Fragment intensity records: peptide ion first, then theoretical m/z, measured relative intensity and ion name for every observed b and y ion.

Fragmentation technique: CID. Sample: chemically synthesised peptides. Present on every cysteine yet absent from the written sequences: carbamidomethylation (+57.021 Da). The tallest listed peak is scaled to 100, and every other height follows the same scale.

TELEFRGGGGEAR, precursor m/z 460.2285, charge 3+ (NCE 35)
175.119 1 y1+
188.103 1 y3++
231.098 24 b2+
245.124 1 y5++
246.156 3 y2+
302.146 1 y7++
344.182 4 b3+
375.199 1 y3+
380.196 2 y8++
388.701 2 b6++
417.211 1 b7++
432.220 1 y4+
445.722 2 b8++
453.731 10 y9++
473.224 2 b4+
474.233 1 b9++
489.242 1 y5+
518.252 19 y10++
546.263 1 y6+
567.265 3 b11++
574.794 100 y11++
603.284 2 y7+
620.293 1 b5+
639.315 7 y12++
759.386 1 y8+
776.394 1 b6+
833.415 1 b7+
890.437 1 b8+
1035.497 1 y10+

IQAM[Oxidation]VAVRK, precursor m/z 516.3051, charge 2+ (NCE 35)
147.113 3 y1+
237.163 1 y4++
242.150 16 b2+
303.214 12 y2+
313.187 10 b3+
360.215 5 y6++
395.734 8 y7++
402.282 100 y3+
443.252 26 b8++
459.763 51 y8++
460.222 51 b4+
473.319 59 y4+
559.291 33 b5+
572.388 11 y5+
630.328 4 b6+
719.423 31 y6+
729.396 4 b7+
790.460 63 y7+
885.497 45 b8+
918.519 6 y8+

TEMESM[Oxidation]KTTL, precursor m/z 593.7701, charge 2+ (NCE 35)
231.098 57 b2+
233.150 43 y2+
305.167 1 y5++
334.197 5 y3+
362.138 16 b3+
413.205 3 y7++
427.175 3 b7++
462.292 25 y4+
477.699 16 b8++
478.725 69 y8++
491.181 30 b4+
528.223 100 b9++
543.246 9 y9++
578.213 5 b5+
609.328 12 y5+
696.360 64 y6+
725.248 16 b6+
825.402 50 y7+
853.343 19 b7+
954.391 81 b8+
956.443 97 y8+
1055.438 28 b9+
1085.485 1 y9+

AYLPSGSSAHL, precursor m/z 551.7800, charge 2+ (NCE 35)
235.108 30 b2+
269.161 1 y2+
286.145 1 y6++
340.198 1 y3+
348.192 36 b3+
378.188 22 y8++
427.230 1 y4+
434.730 34 y9++
445.245 1 b4+
486.233 4 b10++
514.262 1 y5+
516.261 1 y10++
532.277 1 b5+
571.283 3 y6+
589.298 1 b6+
658.315 2 y7+
676.330 1 b7+
755.368 100 y8+
763.362 1 b8+
834.399 1 b9+
868.452 9 y9+
971.458 1 b10+
1031.516 1 y10+

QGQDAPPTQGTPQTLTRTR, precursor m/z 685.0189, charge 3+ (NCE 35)
276.167 1 y2+
314.146 1 b3+
374.227 1 y6++
429.173 2 b4+
432.268 1 y3+
438.257 1 y7++
500.210 3 b5+
533.315 1 y4+
537.307 1 y9++
565.817 3 y10++
597.263 1 b6+
646.399 3 y5+
680.371 1 y12++
694.315 1 b7+
728.897 6 y13++
747.447 1 y6+
777.423 100 y14++
795.363 1 b8+
812.942 32 y15++
870.455 10 y16++
875.506 1 y7+
889.445 2 b17++
923.422 1 b9+
934.485 6 y17++
962.995 1 y18++
972.559 1 y8+
980.443 1 b10+
1073.606 1 y9+
1081.491 3 b11+
1130.628 1 y10+
1359.734 1 y12+
1456.787 1 y13+

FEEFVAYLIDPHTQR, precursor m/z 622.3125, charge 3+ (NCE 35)
175.119 1 y1+
202.616 3 y3++
271.146 4 y4++
277.118 21 b2+
303.178 2 y2+
319.672 18 y5++
377.186 13 y6++
404.225 4 y3+
406.161 11 b3+
433.728 10 y7++
490.270 14 y8++
541.284 17 y4+
553.229 9 b4+
571.801 16 y9++
607.320 100 y10++
638.337 9 y5+
652.298 11 b5+
656.854 23 y11++
723.335 7 b6+
730.388 26 y12++
731.356 8 b12++
753.364 9 y6+
781.880 6 b13++
794.910 96 y13++
845.909 5 b14++
859.431 14 y14++
866.448 5 y7+
886.398 7 b7+
979.532 3 y8+
999.482 5 b8+
1112.566 8 b9+
1142.595 2 y9+
1213.632 1 y10+
1227.593 2 b10+

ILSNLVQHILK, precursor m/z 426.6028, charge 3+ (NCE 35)
147.113 3 y1+
187.144 1 y3++
227.175 58 b2+
255.674 1 y4++
260.197 3 y2+
314.207 2 b3+
319.703 2 y5++
369.237 8 y6++
373.281 3 y3+
425.779 1 y7++
428.250 1 b4+
453.264 2 b8++
482.801 10 y8++
509.806 2 b9++
510.340 10 y4+
526.317 8 y9++
541.334 10 b5+
566.348 3 b10++
582.859 100 y10++
638.398 24 y5+
640.403 2 b6+
737.467 10 y6+
768.461 1 b7+
850.551 2 y7+
905.520 5 b8+
964.594 1 y8+
1018.604 1 b9+

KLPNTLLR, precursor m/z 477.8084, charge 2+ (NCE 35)
175.119 5 y1+
227.145 1 b4++
242.186 10 b2+
288.203 2 y2+
334.211 1 b6++
339.239 1 b3+
357.219 17 y6++
390.753 2 b7++
401.287 3 y3+
413.761 17 y7++
453.282 4 b4+
502.335 4 y4+
554.330 1 b5+
616.378 5 y5+
667.414 1 b6+
713.430 100 y6+
780.498 3 b7+
826.515 16 y7+

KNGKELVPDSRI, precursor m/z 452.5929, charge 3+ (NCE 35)
132.102 1 y1+
150.587 1 b3++
188.121 1 y3++
214.634 1 b4++
243.145 3 b2+
279.156 1 b5++
288.203 1 y2+
294.161 75 y5++
300.167 2 b3+
335.698 3 b6++
343.695 5 y6++
375.235 24 y3+
385.232 62 b7++
400.237 1 y7++
428.262 5 b4+
433.758 5 b8++
464.759 1 y8++
490.262 10 y4+
491.272 15 b9++
557.304 8 b5+
557.317 8 y10++
587.315 100 y5+
614.338 18 y11++
670.388 4 b6+
686.383 3 y6+
769.457 22 b7+
799.467 1 y7+
928.510 1 y8+
981.536 1 b9+
1068.568 1 b10+

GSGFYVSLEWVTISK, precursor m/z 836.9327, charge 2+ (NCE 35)
234.145 1 y2+
347.229 3 y3+
349.151 2 b4+
448.277 16 y4+
488.279 1 y8++
512.214 13 b5+
547.345 6 y5+
581.329 4 y10++
611.282 19 b6+
662.861 11 y11++
698.314 12 b7+
733.424 19 y6+
736.395 6 y12++
764.906 2 y13++
808.422 24 y14++
811.398 13 b8+
862.467 34 y7+
940.441 7 b9+
975.551 50 y8+
1062.583 100 y9+
1126.520 5 b10+
1161.651 47 y10+
1225.589 14 b11+
1324.715 28 y11+
1326.636 4 b12+
1439.721 8 b13+
1471.783 1 y12+
1526.753 4 b14+
1528.805 1 y13+

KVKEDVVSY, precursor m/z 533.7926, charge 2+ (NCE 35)
182.081 19 y1+
228.171 3 b2+
243.158 1 b4++
269.113 65 y2+
350.205 2 b6++
356.266 2 b3+
368.182 5 y3+
399.740 6 b7++
420.211 2 y7++
443.256 24 b8++
467.250 4 y4+
485.308 2 b4+
582.277 1 y5+
600.335 6 b5+
699.404 17 b6+
711.320 1 y6+
798.472 100 b7+
839.415 7 y7+
885.504 10 b8+
938.483 10 y8+